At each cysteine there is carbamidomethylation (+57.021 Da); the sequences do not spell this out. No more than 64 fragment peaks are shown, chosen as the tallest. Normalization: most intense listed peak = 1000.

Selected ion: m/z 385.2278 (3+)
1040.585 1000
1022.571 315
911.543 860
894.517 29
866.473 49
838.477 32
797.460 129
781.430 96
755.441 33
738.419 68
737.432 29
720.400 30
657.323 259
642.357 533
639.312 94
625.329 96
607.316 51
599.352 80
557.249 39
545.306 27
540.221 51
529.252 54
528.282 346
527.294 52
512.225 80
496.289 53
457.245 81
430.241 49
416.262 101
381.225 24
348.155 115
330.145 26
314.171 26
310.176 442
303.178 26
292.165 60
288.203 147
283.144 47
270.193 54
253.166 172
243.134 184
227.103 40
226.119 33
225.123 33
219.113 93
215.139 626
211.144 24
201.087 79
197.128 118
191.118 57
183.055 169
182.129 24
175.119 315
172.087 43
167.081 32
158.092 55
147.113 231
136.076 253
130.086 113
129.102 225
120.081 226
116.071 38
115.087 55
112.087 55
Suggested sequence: IELRPELQR
Confidence in the match: very strong
Other contenders: none found
Mods: none
Calculated monoisotopic mass: 1152.6615 Da
Error: +0.1 ppm
Share of listed intensity explained: 56%
Bond coverage: 7 of 8
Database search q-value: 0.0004
Stretches of unproven order: L3-R4
Ion assignments:
1040.585 1000 y_8
1022.571 315 y_8-H2O
911.543 860 y_7
894.517 29 y_7-NH3
866.473 49 ?
838.477 32 ?
797.460 129 ?
781.430 96 y_6-NH3
755.441 33 ?
738.419 68 b_6
737.432 29 ?
720.400 30 b_6-H2O
657.323 259 ?
642.357 533 y_5
639.312 94 ?
625.329 96 y_5-NH3
607.316 51 ?
599.352 80 ?
557.249 39 ?
545.306 27 y_4
540.221 51 ?
529.252 54 ?
528.282 346 y_4-NH3
527.294 52 y_4-H2O
512.225 80 ?
496.289 53 int(ELRP)
457.245 81 ?
430.241 49 ?
416.262 101 y_3
381.225 24 ?
348.155 115 ?
330.145 26 ?
314.171 26 ?
310.176 442 ?
303.178 26 y_2
292.165 60 ?
288.203 147 ?
283.144 47 ?
270.193 54 int(LR)
253.166 172 ?
243.134 184 b_2
227.103 40 int(PE)
226.119 33 ?
225.123 33 b_2-H2O
219.113 93 ?
215.139 626 a_2
211.144 24 ?
201.087 79 ?
197.128 118 ?
191.118 57 ?
183.055 169 ?
182.129 24 ?
175.119 315 y_1
172.087 43 ?
167.081 32 ?
158.092 55 y_1-NH3
147.113 231 ?
136.076 253 ?
130.086 113 ?
129.102 225 ?
120.081 226 ?
116.071 38 ?
115.087 55 ?
112.087 55 immonium R-NH3

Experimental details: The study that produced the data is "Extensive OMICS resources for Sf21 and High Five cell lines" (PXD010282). Species in the dataset: Spodoptera frugiperda and Trichoplusia ni. Recorded for this sample: strain: Sf21; material: cells; extract: tryptic peptides, high pH reversed-phase prefractionated; method: MaxQuant Andromeda peak list, HCD FTMS. The proteins were cleaved with trypsin. Fragment m/z values are singly charged equivalents where a charge could be assigned, and as recorded otherwise.